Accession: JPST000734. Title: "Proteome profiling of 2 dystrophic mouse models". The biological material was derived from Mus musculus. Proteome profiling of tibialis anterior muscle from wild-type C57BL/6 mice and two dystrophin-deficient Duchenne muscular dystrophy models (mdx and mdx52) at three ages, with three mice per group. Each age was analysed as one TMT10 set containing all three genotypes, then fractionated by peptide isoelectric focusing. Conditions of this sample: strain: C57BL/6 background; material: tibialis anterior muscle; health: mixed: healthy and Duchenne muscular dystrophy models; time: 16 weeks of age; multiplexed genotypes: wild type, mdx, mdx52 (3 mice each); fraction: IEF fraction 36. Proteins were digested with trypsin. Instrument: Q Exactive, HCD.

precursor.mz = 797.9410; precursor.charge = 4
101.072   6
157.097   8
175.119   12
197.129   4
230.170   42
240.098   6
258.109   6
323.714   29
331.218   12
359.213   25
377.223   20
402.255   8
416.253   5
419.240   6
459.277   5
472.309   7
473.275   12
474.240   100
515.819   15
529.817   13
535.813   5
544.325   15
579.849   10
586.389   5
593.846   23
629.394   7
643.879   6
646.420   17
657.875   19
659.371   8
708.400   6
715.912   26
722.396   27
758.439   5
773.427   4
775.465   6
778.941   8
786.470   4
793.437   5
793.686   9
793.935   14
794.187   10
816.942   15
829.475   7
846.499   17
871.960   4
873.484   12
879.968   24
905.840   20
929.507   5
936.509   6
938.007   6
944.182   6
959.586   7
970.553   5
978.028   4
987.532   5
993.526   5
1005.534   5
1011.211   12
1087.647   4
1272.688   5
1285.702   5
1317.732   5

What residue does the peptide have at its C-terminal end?
Arginine, R.

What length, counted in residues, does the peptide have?
A total of 22 residues.

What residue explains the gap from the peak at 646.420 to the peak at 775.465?
The spacing comes out at 129.045. That corresponds to glutamate (E), residue mass 129.043.

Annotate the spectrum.
m/z 175.119: y1
m/z 646.420: y4
m/z 323.714: y4^2
m/z 775.465: y5
m/z 846.499: y6
m/z 959.586: y7
m/z 1087.647: y8
m/z 544.325: y8^2
m/z 1317.732: y10
m/z 659.371: y10^2
m/z 715.912: y11^2
m/z 773.427: y12^2
m/z 816.942: y13^2
m/z 873.484: y14^2
m/z 938.007: y15^2
m/z 905.840: y20^3
m/z 944.182: y21^3
m/z 359.213: b1
m/z 474.240: b2
m/z 416.253: b3^2
m/z 473.275: b4^2
m/z 529.817: b5^2
m/z 593.846: b6^2
m/z 657.875: b7^2
m/z 722.396: b8^2
m/z 778.941: b9^2
m/z 879.968: b11^2
m/z 936.509: b12^2
m/z 629.394: y4-NH3
m/z 758.439: y5-NH3
m/z 829.475: y6-NH3
m/z 535.813: y8-NH3^2
m/z 993.526: y16-NH3^2
m/z 978.028: b13-H2O^2
m/z 331.218: a1
m/z 793.437: prec-H2O^4
m/z 793.686: prec-NH3^4
m/z 240.098: internal QE-H2O
m/z 258.109: internal QE
m/z 472.309: internal K[+229.1629]N
m/z 101.072: immonium Q
m/z 230.170: whole tag
m/z 793.935: prec-NH3^4+i
m/z 794.187: prec-NH3^4+2i

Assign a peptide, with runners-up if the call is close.
[+229.1629]-EN[+0.9840]K[+229.1629]NLQQEISDLTEQIAEGGK[+229.1629]R (confidence 98%)

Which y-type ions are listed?
y1, y4, y5, y6, y7, y8, y10, y11, y12, y13, y14, y15, y20 and y21.

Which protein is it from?
Myosin-2 (Myh2, G3UW82), residues 1508 to 1529 (other genes whose proteins hold it: 1).

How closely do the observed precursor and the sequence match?
Referenced to the computed m/z of 797.9396, the error is +1.7 ppm.